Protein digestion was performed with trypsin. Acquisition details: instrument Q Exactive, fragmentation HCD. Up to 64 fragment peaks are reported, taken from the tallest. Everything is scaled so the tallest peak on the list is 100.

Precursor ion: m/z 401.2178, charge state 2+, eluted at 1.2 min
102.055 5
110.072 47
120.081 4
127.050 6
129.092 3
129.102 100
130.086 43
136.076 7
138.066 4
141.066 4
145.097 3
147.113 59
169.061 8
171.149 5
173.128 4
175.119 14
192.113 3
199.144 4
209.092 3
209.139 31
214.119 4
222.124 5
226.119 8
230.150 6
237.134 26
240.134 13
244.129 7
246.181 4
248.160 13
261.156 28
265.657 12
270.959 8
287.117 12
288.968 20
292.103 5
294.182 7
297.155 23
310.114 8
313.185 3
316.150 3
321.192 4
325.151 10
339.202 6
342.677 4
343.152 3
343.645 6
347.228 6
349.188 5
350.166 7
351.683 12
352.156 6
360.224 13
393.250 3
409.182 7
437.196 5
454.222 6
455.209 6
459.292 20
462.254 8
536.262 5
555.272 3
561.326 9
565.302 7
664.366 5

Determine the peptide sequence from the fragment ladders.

The precursor has m/z 401.2178 and charge 2+, which gives a neutral mass of 800.421 Da.

Beginning at water plus a proton (19.018), read the y ions from the C-terminus:
y1 147.113: +128.095 = K
y2 248.160: +101.047 = T
y3 347.228: +99.068 = V
y5 565.302: +218.074 = maybe A + M(+15.99), or M + S; order not shown
y6 664.366: +99.064 = V
Gap from the last y ion to MH+: 137.06 = H

Beginning at a proton (1.007), read the b ions from the N-terminus:
b2 237.134: +236.127 = maybe H + V; order not shown
b4 455.209: +218.075 = maybe A + M(+15.99), or M + S; order not shown
Difference between MH+ less water and the last b ion: 328.21 = a gap, not read here

The steps fix HV{218.075}VTK, where a mass stands for residues that they leave open.

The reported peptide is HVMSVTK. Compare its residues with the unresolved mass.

218.075 Da is MS, whose residues add up to 218.073.
Peptide mass: 800.421 Da (calculated).

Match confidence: very strong
Annotation: H immonium 110.072 | y1-H2O 129.102 | y1-NH3 130.086 | y1 147.113 | a2 209.139 | y2-H2O 230.150 | b2 237.134 | y2 248.160 | y3 347.228 | b3-H2O 350.166 | b4-H2O 437.196 | b4 455.209 | b5-H2O 536.262 | y5 565.302 | y6 664.366